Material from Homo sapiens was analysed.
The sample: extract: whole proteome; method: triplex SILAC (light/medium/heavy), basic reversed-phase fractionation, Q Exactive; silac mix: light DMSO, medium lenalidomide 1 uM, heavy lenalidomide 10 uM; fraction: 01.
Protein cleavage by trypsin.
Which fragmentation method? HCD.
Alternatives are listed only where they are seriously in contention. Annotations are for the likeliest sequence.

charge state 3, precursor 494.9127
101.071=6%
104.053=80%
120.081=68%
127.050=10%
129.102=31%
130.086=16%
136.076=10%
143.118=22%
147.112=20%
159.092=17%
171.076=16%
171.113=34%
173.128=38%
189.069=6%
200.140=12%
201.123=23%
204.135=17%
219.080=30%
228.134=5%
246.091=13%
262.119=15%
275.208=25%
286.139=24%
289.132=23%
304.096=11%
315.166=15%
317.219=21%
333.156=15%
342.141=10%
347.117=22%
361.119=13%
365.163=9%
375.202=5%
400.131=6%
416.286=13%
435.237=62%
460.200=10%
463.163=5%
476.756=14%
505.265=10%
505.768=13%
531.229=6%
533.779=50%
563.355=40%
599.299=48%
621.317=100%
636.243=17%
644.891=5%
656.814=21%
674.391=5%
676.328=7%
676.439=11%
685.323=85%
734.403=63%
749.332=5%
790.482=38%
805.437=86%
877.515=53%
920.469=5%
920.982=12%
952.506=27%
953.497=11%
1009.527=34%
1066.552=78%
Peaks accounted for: Imm-M at 104.05 | Imm-F at 120.08 | y1-H2O+ at 129.10 | y1-NH3+ at 130.09 | a2+ at 143.12 | y1+ at 147.11 | Imm-W at 159.09 | b2+ at 171.11 | int MG at 189.07 | int MGG at 246.09 | int GGF at 262.12 | y2+ at 275.21 | b3+ at 286.14 | int C(+57.02)K at 289.13 | int GDM at 304.10 | int GGFA at 333.16 | int WC(+57.02) at 347.12 | int GDMG at 361.12 | y3+ at 435.24 | int IWC(+57.02) at 460.20 | y7++ at 476.76 | y8++ at 505.27 | y9++ at 533.78 | y10++ at 599.30 | y4+ at 621.32 | y11++ at 656.81 | y12++ at 685.32 | y5+ at 734.40 | b8+ at 749.33 | y6+ at 805.44 | y7+ at 952.51 | y8+ at 1009.53 | y9+ at 1066.55
Putative peptide: IGDMGGFAIWC(+57.02)KK
ID confidence: 99%
Modifications: carbamidomethylation on C11; Calculated monoisotopic mass: 1481.7159 Da; Mass error: +0.2 ppm; Explained intensity: 71%; Cleavages seen: 12 of 12; Protein: Multivesicular body subunit 12A (MVB12A, Q96EY5); Location: 137-149; Observed mass: 1481.716 Da; Residues the ladder does not order: none